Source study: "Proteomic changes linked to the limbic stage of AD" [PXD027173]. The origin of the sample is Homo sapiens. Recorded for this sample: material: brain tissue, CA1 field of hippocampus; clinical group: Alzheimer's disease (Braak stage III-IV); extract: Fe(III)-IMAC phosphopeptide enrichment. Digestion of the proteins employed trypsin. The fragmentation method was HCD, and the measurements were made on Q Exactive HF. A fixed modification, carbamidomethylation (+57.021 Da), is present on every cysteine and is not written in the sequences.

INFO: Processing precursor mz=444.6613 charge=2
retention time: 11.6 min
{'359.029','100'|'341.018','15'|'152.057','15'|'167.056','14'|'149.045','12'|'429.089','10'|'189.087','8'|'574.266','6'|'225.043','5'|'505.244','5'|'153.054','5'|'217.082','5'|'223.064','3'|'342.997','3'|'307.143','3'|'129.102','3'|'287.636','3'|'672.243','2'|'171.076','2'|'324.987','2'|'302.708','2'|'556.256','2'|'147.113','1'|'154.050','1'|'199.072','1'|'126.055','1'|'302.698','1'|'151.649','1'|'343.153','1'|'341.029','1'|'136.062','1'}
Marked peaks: 147.113 y1; 307.143 y2; 505.244 y4; 672.243 y5; 217.082 b2; 129.102 y1-H2O; 574.266 y5-H3PO4; 287.636 y5-H3PO4 2+; 199.072 b2-H2O; 189.087 a2
Peptide: SES(+79.97)PTCK - probable
Theoretical neutral mass: 887.3096 Da | Matched intensity: 16% | Backbone bonds with an ion: 4 of 6 | Precursor neutral mass: 887.308 Da